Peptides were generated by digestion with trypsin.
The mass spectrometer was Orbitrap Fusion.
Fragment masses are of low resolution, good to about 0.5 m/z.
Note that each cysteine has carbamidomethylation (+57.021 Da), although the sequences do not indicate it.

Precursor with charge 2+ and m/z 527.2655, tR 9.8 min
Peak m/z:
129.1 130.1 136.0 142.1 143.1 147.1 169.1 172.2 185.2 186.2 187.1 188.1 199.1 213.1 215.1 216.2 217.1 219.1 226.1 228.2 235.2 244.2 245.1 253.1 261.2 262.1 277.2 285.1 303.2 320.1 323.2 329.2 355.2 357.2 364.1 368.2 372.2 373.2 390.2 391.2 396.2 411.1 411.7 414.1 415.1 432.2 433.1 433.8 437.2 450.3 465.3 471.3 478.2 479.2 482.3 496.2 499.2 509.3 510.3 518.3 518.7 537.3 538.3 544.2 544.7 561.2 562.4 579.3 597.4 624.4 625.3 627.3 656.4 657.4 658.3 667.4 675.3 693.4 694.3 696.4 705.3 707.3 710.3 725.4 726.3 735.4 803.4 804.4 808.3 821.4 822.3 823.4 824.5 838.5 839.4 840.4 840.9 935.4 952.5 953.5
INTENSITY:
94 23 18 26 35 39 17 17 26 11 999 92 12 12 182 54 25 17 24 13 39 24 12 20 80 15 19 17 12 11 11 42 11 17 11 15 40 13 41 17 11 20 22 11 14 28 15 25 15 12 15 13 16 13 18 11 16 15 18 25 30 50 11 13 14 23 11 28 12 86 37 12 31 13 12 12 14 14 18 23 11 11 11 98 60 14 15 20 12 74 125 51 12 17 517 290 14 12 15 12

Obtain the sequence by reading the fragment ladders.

The 2+ precursor ion, m/z 527.2655, has neutral mass 1052.516 Da.

The y series is read from the C-terminus and starts from water plus a proton (19.018):
y1 147.1: +128.1 = K/Q
y2 261.2: +114.1 = N
y3 390.2: +129.0 = E
y4 537.3: +147.1 = F
y5 624.4: +87.1 = S
y6 725.4: +101.0 = T
y7 839.4: +114.0 = N
The gap from the last y ion to the whole peptide (MH+) is 214.1, which corresponds to a gap that could be D + V, or L/I + T

The b ions, taken from the N-terminus, build up from a proton (1.007):
b2 215.1: +214.1 = a gap that could be D + V, or L/I + T
b3 329.2: +114.1 = N

Together the steps give {214.1}NTSFEN(K/Q), with each open stretch written as its mass.

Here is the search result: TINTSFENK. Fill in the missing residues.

- TI: calculated 214.132, observed 214.1
The peptide's calculated mass is 1052.514 Da.

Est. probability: 0.99
Fragment annotation: 187.1: a2, 839.4: y7, 840.4: y7 iso1, 215.1: b2, 822.3: y7-NH3, 725.4: y6, 129.1: y1-H2O, 624.4: y5, 261.2: y2, 821.4: y7-H2O, 726.3: y6 iso1, 823.4: y7-NH3 iso1, 537.3: y4, 329.2: b3, 390.2: y3, 372.2: y3-H2O, 147.1: y1, 625.3: y5 iso1, 518.3: precursor-H2O²⁺, 244.2: y2-NH3, 538.3: y4 iso1